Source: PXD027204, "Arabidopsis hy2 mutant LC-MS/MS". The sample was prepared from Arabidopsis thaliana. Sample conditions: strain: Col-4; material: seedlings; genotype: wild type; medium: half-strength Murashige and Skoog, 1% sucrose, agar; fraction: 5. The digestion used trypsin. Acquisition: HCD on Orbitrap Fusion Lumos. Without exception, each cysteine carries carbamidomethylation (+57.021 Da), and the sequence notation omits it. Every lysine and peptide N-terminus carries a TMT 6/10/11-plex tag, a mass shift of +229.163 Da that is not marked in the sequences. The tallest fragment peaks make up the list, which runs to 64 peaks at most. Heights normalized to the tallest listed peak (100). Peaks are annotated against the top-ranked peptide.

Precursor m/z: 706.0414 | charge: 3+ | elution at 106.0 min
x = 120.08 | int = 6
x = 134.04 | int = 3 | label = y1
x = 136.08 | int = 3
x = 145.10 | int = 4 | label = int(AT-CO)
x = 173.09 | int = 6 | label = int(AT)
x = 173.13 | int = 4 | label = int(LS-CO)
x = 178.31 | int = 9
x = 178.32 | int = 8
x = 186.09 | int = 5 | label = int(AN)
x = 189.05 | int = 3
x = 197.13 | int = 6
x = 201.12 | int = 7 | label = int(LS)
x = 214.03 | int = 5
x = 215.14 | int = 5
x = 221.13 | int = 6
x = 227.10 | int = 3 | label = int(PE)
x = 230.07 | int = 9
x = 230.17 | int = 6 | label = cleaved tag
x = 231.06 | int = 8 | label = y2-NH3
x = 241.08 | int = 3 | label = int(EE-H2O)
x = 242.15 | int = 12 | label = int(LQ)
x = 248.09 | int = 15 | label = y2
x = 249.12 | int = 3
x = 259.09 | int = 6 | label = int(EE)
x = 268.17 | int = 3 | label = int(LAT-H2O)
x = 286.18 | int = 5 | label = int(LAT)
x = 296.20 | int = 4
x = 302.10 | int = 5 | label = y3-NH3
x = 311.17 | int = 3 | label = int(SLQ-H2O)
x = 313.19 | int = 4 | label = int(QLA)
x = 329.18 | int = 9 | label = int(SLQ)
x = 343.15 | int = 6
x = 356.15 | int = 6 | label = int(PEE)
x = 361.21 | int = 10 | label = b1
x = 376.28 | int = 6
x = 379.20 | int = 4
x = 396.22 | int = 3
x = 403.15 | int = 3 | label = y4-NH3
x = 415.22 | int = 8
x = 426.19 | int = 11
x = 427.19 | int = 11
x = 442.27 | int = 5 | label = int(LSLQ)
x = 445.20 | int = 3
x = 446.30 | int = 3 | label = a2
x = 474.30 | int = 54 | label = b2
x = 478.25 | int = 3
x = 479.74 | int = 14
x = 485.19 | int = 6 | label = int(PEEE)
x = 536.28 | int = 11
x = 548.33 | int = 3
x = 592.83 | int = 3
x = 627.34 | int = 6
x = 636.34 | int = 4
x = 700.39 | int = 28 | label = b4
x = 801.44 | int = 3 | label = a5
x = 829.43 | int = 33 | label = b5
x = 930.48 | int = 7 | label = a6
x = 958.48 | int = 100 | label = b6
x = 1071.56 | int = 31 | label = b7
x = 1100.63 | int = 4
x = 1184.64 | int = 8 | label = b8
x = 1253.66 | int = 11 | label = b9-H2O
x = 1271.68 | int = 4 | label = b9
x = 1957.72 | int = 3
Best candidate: MIPEEELLSLQLATAND
ID confidence: confident, 99%
Calculated mass: 2115.0972 Da
Precursor error: +2.4 ppm
Measured neutral mass: 2115.102 Da
Stretches of unproven order: P3-E4, L10-A15